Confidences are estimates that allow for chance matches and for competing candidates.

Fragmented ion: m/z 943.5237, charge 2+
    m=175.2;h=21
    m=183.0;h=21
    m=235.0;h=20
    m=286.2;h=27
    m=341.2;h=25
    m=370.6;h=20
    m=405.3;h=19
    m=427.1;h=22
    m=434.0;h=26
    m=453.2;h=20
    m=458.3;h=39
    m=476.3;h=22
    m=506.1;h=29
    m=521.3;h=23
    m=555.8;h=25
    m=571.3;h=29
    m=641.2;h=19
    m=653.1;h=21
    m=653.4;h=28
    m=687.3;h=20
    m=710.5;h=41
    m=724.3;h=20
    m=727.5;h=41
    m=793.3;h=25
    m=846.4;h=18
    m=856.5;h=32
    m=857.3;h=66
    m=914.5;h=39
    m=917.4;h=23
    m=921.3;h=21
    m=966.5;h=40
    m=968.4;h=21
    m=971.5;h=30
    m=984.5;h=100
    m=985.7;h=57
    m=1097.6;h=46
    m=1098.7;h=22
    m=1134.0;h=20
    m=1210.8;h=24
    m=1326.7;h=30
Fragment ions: 175.2: y1 +R, 458.3: y4 +GLL, 571.3: y5 +I, 727.5: y7 +GV, 856.5: y8 +E, 984.5: y9 +Q, 1097.6: y10 +I, 1210.8: y11 +L, 286.2: b3 +GLD, 653.4: y6-NH3, 405.3: a4, 985.7: y9 M+1, 1098.7: y10 M+1
Leading candidate: GLDFQDLIQEGVIGLLR, 99%
Modified residues: none
Formula: C85H140N22O26
Calculated monoisotopic mass: 1885.0309 Da
Precursor error: +1.0 ppm
Matched intensity: 41%
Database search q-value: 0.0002
Protein's organism: Trichodesmium erythraeum
Neutral mass: 1885.033 Da
Stretches of unproven order: G1-D3, F4-D6, G11-V12, G14-L16

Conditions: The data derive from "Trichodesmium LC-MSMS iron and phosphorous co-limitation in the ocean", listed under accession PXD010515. Material from Trichodesmium erythraeum IMS101 was analysed. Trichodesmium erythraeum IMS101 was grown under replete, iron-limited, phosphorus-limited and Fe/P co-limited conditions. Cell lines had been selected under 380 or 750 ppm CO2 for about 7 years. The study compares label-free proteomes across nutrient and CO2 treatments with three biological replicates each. Recorded for this sample: strain: IMS101. The proteins were cleaved with trypsin. Data acquired on Orbitrap Fusion. Fragment masses are of low resolution, good to about 0.5 m/z.